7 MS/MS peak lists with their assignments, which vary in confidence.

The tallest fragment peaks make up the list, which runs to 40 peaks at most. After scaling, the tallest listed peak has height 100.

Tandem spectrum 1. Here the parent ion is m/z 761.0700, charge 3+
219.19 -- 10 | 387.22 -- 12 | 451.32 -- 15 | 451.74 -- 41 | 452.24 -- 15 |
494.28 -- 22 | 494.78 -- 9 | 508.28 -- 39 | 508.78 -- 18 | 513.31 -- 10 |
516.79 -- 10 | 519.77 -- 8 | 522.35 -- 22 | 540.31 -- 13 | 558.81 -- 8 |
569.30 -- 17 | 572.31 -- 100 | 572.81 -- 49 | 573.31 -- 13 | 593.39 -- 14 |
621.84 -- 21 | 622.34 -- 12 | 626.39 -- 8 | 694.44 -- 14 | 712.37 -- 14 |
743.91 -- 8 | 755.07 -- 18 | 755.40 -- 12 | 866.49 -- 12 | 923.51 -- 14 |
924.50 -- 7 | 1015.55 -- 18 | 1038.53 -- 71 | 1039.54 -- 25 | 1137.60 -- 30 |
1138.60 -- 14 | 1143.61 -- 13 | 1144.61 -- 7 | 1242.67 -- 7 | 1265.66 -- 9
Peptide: [iTRAQ8plex]-LT[Phospho]AMTLEVDC[Carbamidomethyl]RVGK[iTRAQ8plex] - 95%
Modified residues: an iTRAQ 8-plex tag on the N-terminus, phosphorylation on T2, carbamidomethylation on C10 and an iTRAQ 8-plex tag on K14
Error: +2.2 ppm
Observed mass: 2280.188 Da
Explained peaks:
b3-H3PO4 572.31
y6 1038.53
b7²⁺ 572.81
b5²⁺ 451.74
y2 508.28
y7 1137.60
y6 isotope 1039.54
y10³⁺ 494.28
b6 1015.55
precursor-H2O³⁺ 755.07
y7²⁺ 569.30
y1 451.32
y5 923.51
y7 isotope 1138.60
b8²⁺ 622.34
y6²⁺ 519.77
y5 isotope 924.50

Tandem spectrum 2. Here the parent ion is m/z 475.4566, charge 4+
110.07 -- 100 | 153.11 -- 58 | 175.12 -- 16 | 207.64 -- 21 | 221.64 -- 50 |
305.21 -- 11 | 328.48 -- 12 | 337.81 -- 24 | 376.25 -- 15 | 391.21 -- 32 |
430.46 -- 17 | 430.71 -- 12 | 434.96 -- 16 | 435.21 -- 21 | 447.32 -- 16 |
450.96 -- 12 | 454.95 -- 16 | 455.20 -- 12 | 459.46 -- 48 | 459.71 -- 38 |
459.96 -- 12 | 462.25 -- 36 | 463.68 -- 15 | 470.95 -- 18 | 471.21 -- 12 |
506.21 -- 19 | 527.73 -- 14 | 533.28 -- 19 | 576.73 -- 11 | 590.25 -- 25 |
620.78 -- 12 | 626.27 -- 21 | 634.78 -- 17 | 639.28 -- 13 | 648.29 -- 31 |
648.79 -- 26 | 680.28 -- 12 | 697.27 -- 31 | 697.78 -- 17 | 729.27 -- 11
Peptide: none found
Observed mass: 1897.797 Da

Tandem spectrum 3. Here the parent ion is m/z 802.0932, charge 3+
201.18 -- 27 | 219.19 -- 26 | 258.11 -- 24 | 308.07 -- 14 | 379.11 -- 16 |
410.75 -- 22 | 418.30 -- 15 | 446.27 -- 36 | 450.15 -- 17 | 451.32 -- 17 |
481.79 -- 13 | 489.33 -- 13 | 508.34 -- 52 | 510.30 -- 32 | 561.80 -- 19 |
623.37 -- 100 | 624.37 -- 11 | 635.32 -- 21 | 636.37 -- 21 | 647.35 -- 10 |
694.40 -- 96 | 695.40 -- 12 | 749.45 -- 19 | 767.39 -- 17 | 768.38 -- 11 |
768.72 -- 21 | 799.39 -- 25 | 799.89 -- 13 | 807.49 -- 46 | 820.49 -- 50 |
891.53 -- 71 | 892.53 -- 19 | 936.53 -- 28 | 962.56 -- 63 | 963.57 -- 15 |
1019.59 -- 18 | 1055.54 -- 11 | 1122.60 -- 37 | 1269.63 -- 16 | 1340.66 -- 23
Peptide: no reliable match
Observed mass: 2403.258 Da

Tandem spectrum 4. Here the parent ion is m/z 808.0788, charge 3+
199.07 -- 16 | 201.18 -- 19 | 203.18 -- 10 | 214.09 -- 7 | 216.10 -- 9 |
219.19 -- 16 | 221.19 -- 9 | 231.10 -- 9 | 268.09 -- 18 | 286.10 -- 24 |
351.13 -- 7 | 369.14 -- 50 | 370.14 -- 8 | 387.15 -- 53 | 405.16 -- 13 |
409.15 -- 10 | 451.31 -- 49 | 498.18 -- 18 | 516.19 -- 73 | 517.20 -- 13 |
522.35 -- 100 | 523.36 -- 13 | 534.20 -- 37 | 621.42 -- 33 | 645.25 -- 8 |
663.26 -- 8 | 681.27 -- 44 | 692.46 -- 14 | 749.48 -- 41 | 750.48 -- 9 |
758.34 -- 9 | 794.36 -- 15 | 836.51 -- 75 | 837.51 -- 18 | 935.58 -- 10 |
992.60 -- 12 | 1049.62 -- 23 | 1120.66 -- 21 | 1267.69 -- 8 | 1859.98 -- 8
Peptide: no reliable match
Observed mass: 2421.215 Da

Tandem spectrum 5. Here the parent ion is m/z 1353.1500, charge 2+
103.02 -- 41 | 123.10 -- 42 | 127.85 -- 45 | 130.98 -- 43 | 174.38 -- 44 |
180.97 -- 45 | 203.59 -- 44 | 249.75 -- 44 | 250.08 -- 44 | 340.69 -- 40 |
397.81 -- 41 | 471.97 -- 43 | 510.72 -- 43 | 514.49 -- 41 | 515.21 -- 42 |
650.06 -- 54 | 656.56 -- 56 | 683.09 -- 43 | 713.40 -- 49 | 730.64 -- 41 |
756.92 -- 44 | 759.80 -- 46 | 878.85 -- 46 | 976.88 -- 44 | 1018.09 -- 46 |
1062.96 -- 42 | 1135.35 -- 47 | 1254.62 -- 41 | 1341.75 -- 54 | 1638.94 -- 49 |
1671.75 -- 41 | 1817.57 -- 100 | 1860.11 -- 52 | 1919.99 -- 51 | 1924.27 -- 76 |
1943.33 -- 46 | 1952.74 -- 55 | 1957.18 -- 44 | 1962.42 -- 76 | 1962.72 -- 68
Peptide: no reliable match
Observed mass: 2704.285 Da

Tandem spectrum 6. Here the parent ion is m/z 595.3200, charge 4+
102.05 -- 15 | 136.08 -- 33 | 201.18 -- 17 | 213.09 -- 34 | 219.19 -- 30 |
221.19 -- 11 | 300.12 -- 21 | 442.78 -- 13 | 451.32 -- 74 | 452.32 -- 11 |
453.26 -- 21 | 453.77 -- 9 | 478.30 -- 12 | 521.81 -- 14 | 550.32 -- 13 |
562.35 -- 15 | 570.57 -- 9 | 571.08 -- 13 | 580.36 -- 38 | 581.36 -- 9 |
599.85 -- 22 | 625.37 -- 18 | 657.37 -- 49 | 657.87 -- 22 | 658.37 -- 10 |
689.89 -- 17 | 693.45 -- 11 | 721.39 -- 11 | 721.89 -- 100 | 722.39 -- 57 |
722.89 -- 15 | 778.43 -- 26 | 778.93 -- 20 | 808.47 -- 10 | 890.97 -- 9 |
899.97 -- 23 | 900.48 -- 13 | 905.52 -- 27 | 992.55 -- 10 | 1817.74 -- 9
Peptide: [iTRAQ8plex]-HGAT[Phospho]ADEP[Oxidation]TK[iTRAQ8plex]SQK[iTRAQ8plex] - 98%
Modified residues: an iTRAQ 8-plex tag on the N-terminus, phosphorylation on T4, oxidation on P8, an iTRAQ 8-plex tag on K10 and an iTRAQ 8-plex tag on K13
Error: +4.3 ppm
Observed mass: 2377.251 Da
Explained peaks:
y7²⁺ 721.89
y1 451.32
y6²⁺ 657.37
y8²⁺ 778.93
y2-NH3 562.35
y4²⁺ 550.32
precursor-H3PO4⁴⁺ 571.08
b11²⁺ 900.48
y1 isotope 452.32

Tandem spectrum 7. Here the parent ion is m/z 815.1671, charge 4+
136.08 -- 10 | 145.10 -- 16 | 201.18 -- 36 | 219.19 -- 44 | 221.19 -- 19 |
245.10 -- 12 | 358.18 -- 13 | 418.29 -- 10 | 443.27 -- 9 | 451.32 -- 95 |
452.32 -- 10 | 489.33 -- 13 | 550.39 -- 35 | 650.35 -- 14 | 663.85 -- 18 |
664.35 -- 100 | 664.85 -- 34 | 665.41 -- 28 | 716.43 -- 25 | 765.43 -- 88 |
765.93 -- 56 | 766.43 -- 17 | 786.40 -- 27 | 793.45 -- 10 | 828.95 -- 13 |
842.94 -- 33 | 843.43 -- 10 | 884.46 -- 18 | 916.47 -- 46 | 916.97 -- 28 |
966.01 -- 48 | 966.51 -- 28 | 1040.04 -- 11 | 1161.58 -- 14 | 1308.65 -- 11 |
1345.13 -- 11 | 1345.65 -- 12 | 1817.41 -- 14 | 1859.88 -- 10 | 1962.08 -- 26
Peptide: not identified
Observed mass: 3256.639 Da

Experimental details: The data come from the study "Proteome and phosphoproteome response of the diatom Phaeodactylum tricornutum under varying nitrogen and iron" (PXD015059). The sample was sourced from Phaeodactylum tricornutum. Instrument for these spectra: LTQ Orbitrap Velos. MS2 resolution: low (0.5 m/z tolerance).